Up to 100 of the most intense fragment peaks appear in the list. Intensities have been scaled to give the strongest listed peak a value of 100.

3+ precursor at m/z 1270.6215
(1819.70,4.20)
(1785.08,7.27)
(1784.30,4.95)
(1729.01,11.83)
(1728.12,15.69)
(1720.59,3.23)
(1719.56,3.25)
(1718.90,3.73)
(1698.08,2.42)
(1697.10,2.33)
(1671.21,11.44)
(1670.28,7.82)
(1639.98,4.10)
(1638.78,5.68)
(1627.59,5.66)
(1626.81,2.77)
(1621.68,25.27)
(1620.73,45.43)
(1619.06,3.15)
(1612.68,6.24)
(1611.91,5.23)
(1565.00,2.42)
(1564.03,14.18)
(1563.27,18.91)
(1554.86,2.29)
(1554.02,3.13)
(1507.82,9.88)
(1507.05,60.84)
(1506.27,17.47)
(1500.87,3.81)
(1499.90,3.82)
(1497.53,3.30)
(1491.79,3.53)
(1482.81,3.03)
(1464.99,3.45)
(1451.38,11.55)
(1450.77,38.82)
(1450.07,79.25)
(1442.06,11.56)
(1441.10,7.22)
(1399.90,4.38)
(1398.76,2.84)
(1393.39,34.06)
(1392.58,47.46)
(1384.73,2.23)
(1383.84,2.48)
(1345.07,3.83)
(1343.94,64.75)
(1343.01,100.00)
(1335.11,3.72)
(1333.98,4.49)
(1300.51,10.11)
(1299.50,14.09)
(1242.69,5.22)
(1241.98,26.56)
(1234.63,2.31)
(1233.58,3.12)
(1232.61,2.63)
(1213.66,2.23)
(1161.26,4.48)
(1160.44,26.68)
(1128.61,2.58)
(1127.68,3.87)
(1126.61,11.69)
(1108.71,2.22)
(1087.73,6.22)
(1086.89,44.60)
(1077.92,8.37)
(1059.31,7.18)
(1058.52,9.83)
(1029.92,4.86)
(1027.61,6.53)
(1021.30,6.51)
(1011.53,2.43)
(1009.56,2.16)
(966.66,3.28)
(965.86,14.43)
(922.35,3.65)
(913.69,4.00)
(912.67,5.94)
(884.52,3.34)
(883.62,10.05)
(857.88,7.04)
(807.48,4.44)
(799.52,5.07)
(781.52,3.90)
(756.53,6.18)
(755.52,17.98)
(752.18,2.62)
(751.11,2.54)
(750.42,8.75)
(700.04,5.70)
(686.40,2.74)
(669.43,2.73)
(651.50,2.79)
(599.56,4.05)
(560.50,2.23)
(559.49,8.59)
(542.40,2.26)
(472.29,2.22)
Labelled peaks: b4 at 472.29, y5 at 559.49, y5 isotope at 560.50, b6 at 686.40, y14++ at 750.42, y7 at 755.52, y7 isotope at 756.53, b7 at 799.52, y8 at 883.62, y8 isotope at 884.52, y18++ at 965.86, b9-H2O at 1009.56, b9 at 1027.61, y20++ at 1058.52, y21-H2O++ or y21-NH3++ at 1077.92, y21++ at 1086.89, b10 at 1126.61, b10 isotope at 1127.68, y22++ at 1160.44, b11 at 1213.66, y23++ at 1241.98, y24++ at 1299.50, y25++ at 1343.01, y26++ at 1392.58, y13 at 1398.76, y27++ at 1450.07, b13 at 1491.79, y14 at 1499.90, y14 isotope at 1500.87, y28++ at 1506.27, y29++ at 1563.27, y30++ or b14-H2O at 1620.73, b14 at 1638.78
Best match: DQLDVDLLDVSDYFGGQSETITSNSQVKPVPASER
How sure: very strong, 99%
Modified residues: none
Precursor error: +3.9 ppm
Share of listed intensity explained: 51%
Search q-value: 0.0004
Organism: Mesomycoplasma hyopneumoniae
Neutral mass: 3808.843 Da
Residues the ladder does not order: D1-D4, V5-D6, G16-Q17, S18-I21, S23-V27, P29-V30, P31-R35

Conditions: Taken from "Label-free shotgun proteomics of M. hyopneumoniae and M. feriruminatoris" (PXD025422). The study covers Mesomycoplasma hyopneumoniae 232 and Mycoplasma feriruminatoris. Conditions of this sample: strain: 232; material: cells; medium: Hayflick medium without glucose with 0.5% sodium pyruvate; time: 48 h growth. Enzyme: trypsin. The instrument in this experiment was LTQ Orbitrap Velos; ions were fragmented by CID. Expect fragment mass errors of up to 0.5 m/z.